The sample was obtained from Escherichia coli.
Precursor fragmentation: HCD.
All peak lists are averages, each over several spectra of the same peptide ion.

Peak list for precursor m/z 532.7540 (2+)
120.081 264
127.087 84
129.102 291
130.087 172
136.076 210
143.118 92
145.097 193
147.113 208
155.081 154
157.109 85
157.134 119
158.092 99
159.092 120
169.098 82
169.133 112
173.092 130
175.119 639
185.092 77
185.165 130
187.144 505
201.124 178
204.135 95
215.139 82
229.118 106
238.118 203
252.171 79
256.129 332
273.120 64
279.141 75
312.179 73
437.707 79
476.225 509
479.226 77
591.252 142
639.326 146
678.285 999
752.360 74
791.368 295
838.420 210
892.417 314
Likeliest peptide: ATTISDWDR
Posterior probability: 0.99
Modifications: none | Molecular formula: C45H69N13O17 | Monoisotopic mass: 1063.4934 Da | Intensity explained: 62% | From protein: Miniconductance mechanosensitive channel MscM (mscM, P39285) | Residues: 956-964 | Stretches of unproven order: A1-T2, W7-D8
Peak identities:
120.081 264 ?
127.087 84 ?
129.102 291 ?
130.087 172 ?
136.076 210 ?
143.118 92 ?
145.097 193 a2
147.113 208 ?
155.081 154 b2-H2O
157.109 85 y1-H2O
157.134 119 ?
158.092 99 y1-NH3
159.092 120 Imm-W
169.098 82 ?
169.133 112 ?
173.092 130 b2
175.119 639 y1
185.092 77 ?
185.165 130 ?
187.144 505 int. TI-CO
201.124 178 int. IS
204.135 95 ?
215.139 82 int. TI
229.118 106 ?
238.118 203 ?
252.171 79 ?
256.129 332 b3-H2O
273.120 64 y2-NH3
279.141 75 ?
312.179 73 ?
437.707 79 y7-H2O^2+
476.225 509 y3
479.226 77 ?
591.252 142 y4
639.326 146 ?
678.285 999 y5
752.360 74 ?
791.368 295 y6
838.420 210 ?
892.417 314 y7